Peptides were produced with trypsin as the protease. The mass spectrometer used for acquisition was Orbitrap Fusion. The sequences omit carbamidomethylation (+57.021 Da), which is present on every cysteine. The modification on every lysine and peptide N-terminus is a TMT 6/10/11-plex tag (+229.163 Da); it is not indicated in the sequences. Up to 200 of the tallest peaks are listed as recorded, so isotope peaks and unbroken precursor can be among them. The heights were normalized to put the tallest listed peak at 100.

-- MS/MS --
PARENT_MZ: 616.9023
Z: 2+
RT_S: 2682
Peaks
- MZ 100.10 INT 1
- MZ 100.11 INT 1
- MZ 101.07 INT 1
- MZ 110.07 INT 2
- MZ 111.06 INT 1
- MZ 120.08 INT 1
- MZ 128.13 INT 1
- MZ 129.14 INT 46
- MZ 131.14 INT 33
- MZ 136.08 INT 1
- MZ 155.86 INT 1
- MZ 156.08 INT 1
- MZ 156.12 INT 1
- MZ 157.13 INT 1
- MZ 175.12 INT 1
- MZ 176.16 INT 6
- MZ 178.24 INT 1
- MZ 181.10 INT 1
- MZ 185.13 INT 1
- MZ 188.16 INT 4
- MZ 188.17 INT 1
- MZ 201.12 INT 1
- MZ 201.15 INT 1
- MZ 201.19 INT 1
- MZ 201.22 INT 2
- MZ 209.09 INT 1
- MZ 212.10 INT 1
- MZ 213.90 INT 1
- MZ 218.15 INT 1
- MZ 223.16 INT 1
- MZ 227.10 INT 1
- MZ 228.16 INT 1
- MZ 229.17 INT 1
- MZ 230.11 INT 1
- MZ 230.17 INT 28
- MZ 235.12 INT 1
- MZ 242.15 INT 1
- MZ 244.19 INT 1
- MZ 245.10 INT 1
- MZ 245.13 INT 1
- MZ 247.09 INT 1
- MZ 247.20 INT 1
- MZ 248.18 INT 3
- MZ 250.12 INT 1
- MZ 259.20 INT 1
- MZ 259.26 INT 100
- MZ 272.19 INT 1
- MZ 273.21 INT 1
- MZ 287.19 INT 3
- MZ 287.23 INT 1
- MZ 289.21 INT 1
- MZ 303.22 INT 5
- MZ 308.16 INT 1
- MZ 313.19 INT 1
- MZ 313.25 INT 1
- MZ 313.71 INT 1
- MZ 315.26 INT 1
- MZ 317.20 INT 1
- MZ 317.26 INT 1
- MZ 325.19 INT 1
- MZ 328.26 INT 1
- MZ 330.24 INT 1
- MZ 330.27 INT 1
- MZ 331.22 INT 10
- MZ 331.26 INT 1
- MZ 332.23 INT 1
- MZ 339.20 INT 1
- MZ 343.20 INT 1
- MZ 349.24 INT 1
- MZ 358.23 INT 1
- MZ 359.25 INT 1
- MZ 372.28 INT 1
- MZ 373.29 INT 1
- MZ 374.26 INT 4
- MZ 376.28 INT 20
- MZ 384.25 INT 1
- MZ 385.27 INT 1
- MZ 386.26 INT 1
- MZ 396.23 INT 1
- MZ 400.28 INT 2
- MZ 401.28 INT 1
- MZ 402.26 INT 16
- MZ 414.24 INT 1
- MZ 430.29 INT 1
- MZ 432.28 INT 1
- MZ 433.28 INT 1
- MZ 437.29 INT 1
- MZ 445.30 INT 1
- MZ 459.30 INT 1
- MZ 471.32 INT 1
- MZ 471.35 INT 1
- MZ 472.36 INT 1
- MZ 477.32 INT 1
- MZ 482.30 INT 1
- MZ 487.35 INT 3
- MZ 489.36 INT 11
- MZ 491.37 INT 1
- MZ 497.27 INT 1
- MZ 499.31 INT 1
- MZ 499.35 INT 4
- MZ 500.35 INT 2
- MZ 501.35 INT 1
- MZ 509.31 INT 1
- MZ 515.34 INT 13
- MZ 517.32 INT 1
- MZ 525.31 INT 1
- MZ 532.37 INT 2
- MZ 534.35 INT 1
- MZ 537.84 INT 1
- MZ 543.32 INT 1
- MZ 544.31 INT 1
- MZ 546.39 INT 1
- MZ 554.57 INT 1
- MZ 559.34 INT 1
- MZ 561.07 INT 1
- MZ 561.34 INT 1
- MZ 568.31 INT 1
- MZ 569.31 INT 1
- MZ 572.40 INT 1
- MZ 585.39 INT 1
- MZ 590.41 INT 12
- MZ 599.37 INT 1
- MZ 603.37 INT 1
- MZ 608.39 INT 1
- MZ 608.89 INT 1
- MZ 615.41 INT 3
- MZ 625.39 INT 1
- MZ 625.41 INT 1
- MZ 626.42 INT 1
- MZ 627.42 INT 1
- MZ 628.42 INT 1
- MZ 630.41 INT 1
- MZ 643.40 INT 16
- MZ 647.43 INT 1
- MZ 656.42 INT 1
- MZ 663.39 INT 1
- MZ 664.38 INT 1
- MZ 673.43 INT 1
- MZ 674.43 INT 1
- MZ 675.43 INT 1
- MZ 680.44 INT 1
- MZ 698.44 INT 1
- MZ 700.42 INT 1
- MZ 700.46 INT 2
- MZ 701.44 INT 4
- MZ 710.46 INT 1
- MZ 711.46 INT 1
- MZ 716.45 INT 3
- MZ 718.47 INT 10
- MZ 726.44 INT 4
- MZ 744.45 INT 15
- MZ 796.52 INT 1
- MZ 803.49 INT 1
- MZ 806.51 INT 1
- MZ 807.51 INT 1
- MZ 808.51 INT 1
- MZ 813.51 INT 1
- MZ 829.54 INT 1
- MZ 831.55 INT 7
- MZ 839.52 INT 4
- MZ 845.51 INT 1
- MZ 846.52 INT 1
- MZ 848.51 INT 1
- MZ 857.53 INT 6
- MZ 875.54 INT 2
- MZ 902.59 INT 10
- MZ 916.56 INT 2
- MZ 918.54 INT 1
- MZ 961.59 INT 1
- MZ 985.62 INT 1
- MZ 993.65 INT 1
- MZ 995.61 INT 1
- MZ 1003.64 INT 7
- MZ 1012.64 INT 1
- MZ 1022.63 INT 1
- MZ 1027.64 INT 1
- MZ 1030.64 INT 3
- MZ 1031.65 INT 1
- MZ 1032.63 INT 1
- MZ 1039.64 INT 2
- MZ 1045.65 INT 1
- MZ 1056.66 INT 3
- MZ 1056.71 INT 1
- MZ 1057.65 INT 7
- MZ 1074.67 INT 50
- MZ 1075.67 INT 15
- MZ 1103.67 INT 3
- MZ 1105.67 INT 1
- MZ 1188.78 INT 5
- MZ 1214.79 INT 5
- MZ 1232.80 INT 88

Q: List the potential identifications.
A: TALQTIK
Conf.: 0.99
Could also be: none close

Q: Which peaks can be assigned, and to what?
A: 1232.80 prec+; 129.14 reporter ion; 131.14 reporter ion; 230.17 whole tag; 376.28 y1+; 402.26 b2+; 643.40 b4+; 744.45 b5+; 515.34 b3+; 590.41 y3+; 489.36 y2+; 331.22 b1+; 718.47 y4+; 902.59 y6+; 831.55 y5+; 857.53 b6+; 303.22 a1+; 701.44 y4-NH3+; 374.26 a2+; 726.44 b5-H2O+; 839.52 b6-H2O+; 487.35 a3+; 716.45 a5+; 615.41 a4+; 700.46 y4-H2O+; 829.54 a6+; 384.25 b2-H2O+; 471.35 y2-H2O+; 414.24 internal ALQT; 572.40 y3-H2O+; 313.19 internal ALQ; 128.13 reporter ion; 343.20 internal LQT; 325.19 internal LQT-H2O; 101.07 immonium Q; 625.39 b4-H2O+; 359.25 y1-NH3+; 608.39 prec-NH3++; 472.36 y2-H2O+ isotope